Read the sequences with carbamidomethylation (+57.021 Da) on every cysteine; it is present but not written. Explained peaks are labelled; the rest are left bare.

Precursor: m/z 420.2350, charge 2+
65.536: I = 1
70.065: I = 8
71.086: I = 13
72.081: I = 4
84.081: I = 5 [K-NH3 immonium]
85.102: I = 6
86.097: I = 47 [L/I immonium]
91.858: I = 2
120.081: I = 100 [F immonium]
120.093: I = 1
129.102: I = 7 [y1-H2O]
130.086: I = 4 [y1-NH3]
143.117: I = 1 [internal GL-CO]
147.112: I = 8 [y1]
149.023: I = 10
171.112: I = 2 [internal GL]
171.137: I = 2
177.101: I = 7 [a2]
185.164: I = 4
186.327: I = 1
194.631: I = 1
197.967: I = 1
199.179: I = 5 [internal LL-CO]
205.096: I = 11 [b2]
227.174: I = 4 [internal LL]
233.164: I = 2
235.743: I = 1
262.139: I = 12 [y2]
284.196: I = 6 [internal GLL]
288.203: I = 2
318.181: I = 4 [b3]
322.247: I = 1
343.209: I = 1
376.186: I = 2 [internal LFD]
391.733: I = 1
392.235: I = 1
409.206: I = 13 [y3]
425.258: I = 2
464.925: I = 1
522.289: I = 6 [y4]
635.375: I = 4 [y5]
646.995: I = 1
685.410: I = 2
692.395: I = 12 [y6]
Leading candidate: FGLLFDK
Confidence: 0.99
Next best: none
Mods: none | Molecular formula: C42H62N8O10 | Precursor mass error: -4.1 ppm | Taxon: Saccharomyces cerevisiae | Order not fixed by the main ion series: none

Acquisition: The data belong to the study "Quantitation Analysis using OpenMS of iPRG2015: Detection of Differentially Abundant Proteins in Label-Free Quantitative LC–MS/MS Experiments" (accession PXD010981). The origin of the sample is Saccharomyces cerevisiae. The sample: strain: S288c (ATCC 204508); material: tryptic digest of whole cells with spiked-in protein digests; spike-in mixture: sample 1. enzyme=trypsin. Fragmentation was carried out by HCD, with Q Exactive as the instrument.